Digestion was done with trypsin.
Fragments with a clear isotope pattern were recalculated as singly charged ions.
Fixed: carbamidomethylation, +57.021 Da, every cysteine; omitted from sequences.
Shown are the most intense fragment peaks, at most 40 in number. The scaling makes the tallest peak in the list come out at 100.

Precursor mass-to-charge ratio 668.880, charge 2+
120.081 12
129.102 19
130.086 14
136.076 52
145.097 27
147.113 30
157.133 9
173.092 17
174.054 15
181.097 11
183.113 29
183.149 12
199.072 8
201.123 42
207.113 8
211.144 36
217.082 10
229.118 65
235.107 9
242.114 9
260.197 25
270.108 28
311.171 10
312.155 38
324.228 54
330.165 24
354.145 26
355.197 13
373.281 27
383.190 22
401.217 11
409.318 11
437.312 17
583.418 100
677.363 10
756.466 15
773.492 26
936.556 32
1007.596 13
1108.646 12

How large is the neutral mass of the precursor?
The calculation (m/z − 1.00728) × 2 returns 1335.745 Da.

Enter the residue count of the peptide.
11 residues in total.

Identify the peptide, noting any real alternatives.
1) LDTAYW[Trp->Kynurenin]PLLLK	strong

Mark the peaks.
129.102 [y1-H2O]; 130.086 [y1-NH3]; 136.076 [Imm-Y]; 145.097 [int(TA-CO)]; 147.113 [y1]; 173.092 [int(TA)]; 183.149 [int(PL-CO)]; 199.072 [int(DT-H2O)]; 201.123 [a2]; 207.113 [int(AY-CO)]; 211.144 [int(PL)]; 217.082 [int(DT)]; 229.118 [b2]; 235.107 [int(AY)]; 260.197 [y2]; 312.155 [b3-H2O]; 324.228 [int(PLL)]; 330.165 [b3]; 354.145 [int(YW[Trp->Kynurenin])]; 373.281 [y3]; 383.190 [b4-H2O]; 401.217 [int(W[Trp->Kynurenin]PL)]; 437.312 [int(PLLL)]; 583.418 [y5]; 756.466 [y6-NH3]; 773.492 [y6]; 936.556 [y7]; 1007.596 [y8]; 1108.646 [y9]

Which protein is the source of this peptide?
H/ACA ribonucleoprotein complex subunit 4 (LOC118278586, A0A2H1VJ55, Spodoptera frugiperda), residues 46 to 56 (not unique: other genes encoding it, 1).

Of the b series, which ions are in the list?
b2 and b3.

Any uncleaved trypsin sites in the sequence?
There are none.

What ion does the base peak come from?
The annotation at m/z 583.418 is y5, which stands for the last 5 residues (PLLLK), charge 1+.